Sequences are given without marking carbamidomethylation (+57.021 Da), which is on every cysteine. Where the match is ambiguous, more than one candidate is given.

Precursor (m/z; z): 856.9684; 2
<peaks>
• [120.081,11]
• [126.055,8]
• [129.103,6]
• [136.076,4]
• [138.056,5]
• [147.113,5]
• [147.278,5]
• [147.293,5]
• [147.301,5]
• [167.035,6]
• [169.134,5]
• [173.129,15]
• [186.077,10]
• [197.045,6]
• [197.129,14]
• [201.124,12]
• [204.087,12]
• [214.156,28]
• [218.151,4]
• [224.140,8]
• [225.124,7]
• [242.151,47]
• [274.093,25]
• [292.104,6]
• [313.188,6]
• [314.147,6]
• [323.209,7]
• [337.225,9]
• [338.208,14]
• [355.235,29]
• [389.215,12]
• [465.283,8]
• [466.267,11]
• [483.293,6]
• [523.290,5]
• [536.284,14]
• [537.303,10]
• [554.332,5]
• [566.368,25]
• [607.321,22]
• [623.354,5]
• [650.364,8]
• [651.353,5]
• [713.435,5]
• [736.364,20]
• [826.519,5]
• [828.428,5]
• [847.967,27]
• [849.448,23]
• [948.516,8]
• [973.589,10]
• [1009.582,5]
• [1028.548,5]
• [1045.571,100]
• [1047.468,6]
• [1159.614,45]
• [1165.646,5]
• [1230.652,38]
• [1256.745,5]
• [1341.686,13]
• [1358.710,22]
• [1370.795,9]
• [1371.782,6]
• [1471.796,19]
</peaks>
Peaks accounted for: 147.113 [y1 +K], 218.151 [y2 +A], 389.215 [y4 +GN], 536.284 [y5 +F], 607.321 [y6 +A], 736.364 [y7 +E], 849.448 [y8 +L], 948.516 [y9 +V], 1045.571 [y10 +P], 523.290 [y10++], 1159.614 [y11 +N], 1230.652 [y12 +A], 1358.710 [y13 +Q], 1471.796 [y14 +L], 242.151 [b2 +QL], 355.235 [b3 +L], 483.293 [b4 +Q], 554.332 [b5 +A], 129.103 [y1-H2O], 201.124 [y2-NH3], 1028.548 [y10-NH3], 1341.686 [y13-NH3], 224.140 [b2-H2O], 225.124 [b2-NH3], 337.225 [b3-H2O], 338.208 [b3-NH3], 465.283 [b4-H2O], 466.267 [b4-NH3], 537.303 [b5-NH3], 650.364 [b6-H2O], 651.353 [b6-NH3], 214.156 [a2], 847.967 [precursor-H2O++], 169.134 [internal PV-CO], 197.129 [internal PV], 313.188 [internal LQA], 314.147 [internal QAN], 120.081 [imm F]
First choice: QLLQANPVLEAFGNAK
ID confidence: 0.90
PTMs: none
Molecular formula: C77H125N21O23
Calculated mass: 1711.9257 Da
Mass error: -2.0 ppm
Share of listed intensity explained: 75%
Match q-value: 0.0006
Precursor neutral mass: 1711.922 Da

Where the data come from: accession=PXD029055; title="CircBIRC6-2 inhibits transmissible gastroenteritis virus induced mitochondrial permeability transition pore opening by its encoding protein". Organism: Sus scrofa domesticus. The enzyme used for digestion was trypsin. Instrument used: Orbitrap Fusion Lumos. Fragmentation used: HCD.